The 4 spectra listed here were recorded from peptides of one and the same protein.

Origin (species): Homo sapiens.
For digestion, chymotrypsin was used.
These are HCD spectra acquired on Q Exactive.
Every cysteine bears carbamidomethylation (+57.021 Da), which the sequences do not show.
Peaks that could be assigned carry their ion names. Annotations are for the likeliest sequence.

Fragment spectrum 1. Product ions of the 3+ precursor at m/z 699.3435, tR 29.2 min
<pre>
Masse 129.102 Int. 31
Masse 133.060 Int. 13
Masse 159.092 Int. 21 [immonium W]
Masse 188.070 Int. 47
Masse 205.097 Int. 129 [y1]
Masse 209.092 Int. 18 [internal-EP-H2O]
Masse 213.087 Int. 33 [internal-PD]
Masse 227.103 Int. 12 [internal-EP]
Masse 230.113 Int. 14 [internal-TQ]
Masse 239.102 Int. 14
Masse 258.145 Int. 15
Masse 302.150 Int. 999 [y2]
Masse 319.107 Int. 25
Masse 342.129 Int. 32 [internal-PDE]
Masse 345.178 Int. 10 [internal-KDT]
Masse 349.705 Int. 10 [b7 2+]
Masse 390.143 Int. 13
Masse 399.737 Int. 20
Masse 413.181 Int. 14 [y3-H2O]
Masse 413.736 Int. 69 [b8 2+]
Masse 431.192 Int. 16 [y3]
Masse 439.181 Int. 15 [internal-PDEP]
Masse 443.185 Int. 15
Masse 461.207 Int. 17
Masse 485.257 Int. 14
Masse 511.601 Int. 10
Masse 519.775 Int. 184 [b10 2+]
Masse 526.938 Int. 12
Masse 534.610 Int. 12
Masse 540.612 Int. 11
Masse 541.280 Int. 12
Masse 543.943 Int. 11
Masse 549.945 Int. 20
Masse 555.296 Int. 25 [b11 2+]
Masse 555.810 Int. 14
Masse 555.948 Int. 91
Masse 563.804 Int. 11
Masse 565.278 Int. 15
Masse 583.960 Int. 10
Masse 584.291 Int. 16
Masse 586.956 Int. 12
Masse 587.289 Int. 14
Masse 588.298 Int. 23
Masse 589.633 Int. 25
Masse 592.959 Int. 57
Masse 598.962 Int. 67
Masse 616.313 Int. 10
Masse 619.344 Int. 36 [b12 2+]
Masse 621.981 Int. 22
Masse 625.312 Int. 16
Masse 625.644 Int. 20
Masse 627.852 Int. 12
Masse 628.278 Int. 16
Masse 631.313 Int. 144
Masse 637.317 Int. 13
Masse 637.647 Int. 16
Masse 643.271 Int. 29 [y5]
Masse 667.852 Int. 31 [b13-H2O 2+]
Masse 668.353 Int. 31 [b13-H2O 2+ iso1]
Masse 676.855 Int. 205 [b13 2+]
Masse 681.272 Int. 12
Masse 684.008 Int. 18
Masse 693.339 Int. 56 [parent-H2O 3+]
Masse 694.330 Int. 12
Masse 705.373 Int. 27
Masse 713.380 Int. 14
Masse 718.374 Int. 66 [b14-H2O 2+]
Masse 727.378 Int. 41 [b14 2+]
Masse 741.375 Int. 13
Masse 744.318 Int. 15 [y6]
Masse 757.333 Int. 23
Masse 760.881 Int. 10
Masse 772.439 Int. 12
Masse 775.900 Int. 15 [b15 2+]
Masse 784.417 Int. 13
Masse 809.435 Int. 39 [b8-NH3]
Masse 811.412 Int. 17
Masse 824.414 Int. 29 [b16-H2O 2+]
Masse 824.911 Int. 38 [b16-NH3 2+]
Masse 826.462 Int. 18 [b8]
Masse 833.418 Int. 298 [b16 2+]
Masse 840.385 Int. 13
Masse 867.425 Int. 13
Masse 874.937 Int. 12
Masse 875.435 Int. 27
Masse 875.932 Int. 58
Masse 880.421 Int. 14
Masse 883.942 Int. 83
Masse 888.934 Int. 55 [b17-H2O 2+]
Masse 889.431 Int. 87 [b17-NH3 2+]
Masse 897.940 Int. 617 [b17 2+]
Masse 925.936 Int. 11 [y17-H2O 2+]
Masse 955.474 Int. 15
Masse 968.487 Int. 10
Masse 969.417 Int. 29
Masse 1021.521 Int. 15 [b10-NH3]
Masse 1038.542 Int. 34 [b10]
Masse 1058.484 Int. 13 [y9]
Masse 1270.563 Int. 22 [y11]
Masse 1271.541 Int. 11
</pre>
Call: ARRAAATQPDAKDTPDEPW
Confidence: 99%
Other candidates: n/a

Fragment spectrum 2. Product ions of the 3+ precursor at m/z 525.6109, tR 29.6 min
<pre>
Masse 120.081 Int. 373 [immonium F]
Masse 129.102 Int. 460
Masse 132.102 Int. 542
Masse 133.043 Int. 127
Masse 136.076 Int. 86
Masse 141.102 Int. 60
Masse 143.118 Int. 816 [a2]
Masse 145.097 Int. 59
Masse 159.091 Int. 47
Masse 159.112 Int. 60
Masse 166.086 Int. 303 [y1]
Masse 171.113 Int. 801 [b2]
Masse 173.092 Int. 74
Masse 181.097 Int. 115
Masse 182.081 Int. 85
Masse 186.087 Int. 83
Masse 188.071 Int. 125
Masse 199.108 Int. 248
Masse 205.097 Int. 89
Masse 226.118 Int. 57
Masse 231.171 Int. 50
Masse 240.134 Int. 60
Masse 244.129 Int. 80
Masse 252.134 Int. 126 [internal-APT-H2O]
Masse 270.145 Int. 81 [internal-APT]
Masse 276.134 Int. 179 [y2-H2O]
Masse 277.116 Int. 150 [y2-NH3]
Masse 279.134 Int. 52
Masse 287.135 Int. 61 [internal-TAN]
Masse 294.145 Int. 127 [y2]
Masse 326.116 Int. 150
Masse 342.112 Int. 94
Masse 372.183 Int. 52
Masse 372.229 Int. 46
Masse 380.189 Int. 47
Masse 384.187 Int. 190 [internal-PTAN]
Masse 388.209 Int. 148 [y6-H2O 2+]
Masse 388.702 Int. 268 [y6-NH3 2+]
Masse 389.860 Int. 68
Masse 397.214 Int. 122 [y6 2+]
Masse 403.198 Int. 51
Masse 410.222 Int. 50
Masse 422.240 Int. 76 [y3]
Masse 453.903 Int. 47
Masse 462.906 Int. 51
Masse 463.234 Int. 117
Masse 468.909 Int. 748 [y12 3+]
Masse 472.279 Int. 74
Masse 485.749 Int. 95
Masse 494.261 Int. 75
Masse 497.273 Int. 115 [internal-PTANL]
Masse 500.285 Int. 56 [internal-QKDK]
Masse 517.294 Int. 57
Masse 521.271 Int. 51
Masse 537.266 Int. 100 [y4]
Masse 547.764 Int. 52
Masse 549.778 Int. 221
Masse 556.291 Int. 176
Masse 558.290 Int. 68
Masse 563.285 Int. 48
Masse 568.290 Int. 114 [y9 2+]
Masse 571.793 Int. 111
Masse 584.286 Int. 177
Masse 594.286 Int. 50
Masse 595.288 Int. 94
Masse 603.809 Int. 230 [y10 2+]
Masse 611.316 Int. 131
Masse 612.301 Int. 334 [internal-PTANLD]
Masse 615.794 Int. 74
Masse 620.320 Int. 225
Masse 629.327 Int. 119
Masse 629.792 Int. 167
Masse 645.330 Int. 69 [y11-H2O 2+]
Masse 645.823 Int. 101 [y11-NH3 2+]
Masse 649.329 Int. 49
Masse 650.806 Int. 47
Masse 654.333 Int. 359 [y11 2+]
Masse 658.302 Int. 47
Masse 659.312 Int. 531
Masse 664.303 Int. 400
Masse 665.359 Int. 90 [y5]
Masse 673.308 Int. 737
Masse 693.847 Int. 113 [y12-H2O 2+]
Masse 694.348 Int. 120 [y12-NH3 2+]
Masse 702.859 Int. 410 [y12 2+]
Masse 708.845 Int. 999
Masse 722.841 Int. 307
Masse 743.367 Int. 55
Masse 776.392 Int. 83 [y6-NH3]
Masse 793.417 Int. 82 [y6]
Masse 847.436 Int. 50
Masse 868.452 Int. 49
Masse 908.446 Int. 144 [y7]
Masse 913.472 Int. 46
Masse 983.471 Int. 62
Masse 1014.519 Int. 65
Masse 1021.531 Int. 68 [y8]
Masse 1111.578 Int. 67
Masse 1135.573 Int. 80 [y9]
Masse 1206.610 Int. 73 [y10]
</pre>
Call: VAPTANLDQKDKQF
Confidence: 99%
Other candidates: n/a

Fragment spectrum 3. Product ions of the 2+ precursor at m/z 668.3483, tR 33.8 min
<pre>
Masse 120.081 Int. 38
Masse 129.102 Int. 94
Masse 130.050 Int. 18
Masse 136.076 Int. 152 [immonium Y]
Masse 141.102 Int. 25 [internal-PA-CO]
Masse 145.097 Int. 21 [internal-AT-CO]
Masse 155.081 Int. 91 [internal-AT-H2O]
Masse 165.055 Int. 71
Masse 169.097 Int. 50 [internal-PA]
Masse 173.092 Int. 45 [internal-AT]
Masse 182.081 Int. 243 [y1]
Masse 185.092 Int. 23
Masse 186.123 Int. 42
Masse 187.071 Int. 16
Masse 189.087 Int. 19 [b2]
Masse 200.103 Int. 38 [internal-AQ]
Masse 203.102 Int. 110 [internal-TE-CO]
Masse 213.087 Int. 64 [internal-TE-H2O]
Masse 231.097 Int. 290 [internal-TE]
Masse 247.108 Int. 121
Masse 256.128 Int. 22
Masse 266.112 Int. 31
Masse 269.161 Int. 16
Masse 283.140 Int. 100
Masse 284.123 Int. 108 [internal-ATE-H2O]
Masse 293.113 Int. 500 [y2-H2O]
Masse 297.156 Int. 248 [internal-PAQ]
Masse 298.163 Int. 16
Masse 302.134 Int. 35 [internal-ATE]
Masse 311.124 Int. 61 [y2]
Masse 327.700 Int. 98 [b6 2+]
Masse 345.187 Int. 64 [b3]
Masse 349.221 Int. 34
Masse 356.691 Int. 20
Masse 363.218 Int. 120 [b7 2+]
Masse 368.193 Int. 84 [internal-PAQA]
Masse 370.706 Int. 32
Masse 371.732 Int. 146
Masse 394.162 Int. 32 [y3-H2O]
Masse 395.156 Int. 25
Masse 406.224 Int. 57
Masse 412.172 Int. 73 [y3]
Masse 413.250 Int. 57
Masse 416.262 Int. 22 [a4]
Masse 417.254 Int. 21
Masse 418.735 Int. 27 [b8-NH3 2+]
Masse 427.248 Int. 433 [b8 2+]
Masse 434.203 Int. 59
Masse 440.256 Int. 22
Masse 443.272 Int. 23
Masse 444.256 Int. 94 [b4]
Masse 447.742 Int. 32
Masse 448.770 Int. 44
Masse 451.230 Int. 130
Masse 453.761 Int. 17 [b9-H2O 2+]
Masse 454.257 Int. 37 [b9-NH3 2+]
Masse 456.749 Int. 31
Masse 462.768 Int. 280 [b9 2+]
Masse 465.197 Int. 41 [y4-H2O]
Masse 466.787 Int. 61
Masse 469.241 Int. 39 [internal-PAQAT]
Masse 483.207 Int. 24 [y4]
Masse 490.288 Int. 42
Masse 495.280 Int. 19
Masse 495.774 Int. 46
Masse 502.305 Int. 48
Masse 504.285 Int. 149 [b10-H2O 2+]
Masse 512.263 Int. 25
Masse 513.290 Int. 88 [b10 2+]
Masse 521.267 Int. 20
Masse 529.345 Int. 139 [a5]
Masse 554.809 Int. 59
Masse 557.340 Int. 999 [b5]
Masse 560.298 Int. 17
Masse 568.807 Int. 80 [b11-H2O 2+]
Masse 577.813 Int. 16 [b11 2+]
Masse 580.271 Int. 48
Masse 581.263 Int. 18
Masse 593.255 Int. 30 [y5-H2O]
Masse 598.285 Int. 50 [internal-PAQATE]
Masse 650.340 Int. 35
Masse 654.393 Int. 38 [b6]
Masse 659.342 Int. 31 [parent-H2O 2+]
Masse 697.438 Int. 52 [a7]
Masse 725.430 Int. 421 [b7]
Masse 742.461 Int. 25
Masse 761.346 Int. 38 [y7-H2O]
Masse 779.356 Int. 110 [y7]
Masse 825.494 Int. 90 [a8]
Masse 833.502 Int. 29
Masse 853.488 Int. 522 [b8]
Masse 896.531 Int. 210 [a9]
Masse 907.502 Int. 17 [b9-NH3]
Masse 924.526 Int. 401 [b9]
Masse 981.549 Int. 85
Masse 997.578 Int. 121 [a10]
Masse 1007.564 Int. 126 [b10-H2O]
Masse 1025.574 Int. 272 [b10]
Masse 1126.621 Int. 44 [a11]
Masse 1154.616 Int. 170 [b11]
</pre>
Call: STRVLPAQATEY
Confidence: 99%
Other candidates: n/a

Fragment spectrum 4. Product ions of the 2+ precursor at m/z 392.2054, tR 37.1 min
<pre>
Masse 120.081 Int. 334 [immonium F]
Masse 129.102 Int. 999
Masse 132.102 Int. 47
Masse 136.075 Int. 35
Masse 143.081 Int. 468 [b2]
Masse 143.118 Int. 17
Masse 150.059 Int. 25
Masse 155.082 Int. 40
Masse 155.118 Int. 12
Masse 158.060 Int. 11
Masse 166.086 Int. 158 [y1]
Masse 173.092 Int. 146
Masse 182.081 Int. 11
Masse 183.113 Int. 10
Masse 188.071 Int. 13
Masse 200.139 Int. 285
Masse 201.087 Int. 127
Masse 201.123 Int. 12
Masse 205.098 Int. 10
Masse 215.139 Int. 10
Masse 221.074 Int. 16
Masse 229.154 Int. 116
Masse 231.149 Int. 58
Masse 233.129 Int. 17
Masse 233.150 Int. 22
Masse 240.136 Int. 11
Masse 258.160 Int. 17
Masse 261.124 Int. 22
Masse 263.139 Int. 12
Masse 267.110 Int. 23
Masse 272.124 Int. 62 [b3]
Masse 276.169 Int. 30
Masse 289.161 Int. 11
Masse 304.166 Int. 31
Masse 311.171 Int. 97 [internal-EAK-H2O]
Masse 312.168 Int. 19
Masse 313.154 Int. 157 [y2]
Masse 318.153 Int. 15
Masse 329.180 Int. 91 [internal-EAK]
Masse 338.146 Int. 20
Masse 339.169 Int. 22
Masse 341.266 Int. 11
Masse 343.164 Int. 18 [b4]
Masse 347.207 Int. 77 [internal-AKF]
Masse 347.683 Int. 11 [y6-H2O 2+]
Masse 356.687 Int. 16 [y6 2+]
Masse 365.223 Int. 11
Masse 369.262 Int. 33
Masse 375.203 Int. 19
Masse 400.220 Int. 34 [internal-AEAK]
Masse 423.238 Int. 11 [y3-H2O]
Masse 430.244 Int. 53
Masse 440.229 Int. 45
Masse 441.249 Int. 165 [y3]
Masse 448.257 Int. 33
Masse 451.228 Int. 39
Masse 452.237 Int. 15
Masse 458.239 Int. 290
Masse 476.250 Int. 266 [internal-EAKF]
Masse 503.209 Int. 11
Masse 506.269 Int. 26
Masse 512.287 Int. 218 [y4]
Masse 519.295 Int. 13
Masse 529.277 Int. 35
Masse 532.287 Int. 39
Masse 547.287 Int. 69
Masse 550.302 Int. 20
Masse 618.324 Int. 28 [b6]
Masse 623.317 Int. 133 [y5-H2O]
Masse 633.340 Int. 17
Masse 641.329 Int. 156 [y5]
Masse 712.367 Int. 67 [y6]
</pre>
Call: AAEAKFF
Confidence: 99%
Other candidates: n/a

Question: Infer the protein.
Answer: Staphylococcal nuclease domain-containing protein 1 (SND1, Q7KZF4).

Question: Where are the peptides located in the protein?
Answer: ARRAAATQPDAKDTPDEPW (60-78), AAEAKFF (245-251), VAPTANLDQKDKQF (330-343), STRVLPAQATEY (785-796).

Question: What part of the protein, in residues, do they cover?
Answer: Out of 910 residues, 52; that is 6%.